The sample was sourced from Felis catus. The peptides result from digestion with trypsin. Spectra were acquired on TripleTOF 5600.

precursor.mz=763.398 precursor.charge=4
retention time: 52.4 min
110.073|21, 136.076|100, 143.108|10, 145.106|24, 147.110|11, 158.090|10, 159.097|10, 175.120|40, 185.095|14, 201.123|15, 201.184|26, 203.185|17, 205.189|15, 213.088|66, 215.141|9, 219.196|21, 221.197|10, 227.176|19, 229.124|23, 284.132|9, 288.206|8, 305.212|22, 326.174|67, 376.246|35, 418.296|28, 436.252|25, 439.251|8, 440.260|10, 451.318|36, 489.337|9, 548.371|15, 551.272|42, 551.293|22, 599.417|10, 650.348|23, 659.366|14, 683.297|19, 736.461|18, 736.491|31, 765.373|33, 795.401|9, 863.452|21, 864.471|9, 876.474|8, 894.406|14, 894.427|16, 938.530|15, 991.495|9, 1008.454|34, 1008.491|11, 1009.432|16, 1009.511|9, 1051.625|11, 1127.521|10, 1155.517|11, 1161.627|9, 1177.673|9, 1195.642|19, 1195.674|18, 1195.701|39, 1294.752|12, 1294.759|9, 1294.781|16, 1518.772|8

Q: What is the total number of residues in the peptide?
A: Number of residues: 24.

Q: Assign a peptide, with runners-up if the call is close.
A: [iTRAQ8plex]-MDVDENFYPDLLVGSLSDHVVLLR
Match probability: 99%
Alternative assignments: none in contention

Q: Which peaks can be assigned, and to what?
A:
ion	m/z
y1	175.120
y2	288.206
y5	599.417
y6	736.491
y8	938.530
y9	1051.625
y11	1195.674
y12	1294.752
b1	436.252
b2	551.272
b3	650.348
b4	765.373
b5	894.427
b6	1008.454
b7	1155.517
y1-NH3	158.090
y11-H2O	1177.673
internal PDLL	439.251
imm H	110.073
imm Y	136.076
tag ion	305.212

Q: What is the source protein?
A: Integrin subunit alpha 3 (ITGA3, A0ABI7Z194), residues 473 to 496.

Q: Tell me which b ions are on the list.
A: b1, b2, b3, b4, b5, b6 and b7.

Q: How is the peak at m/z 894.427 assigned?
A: At m/z 894.427: b5, corresponding to the first 5 residues (MDVDE), charge 1+.

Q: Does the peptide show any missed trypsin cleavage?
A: It has none.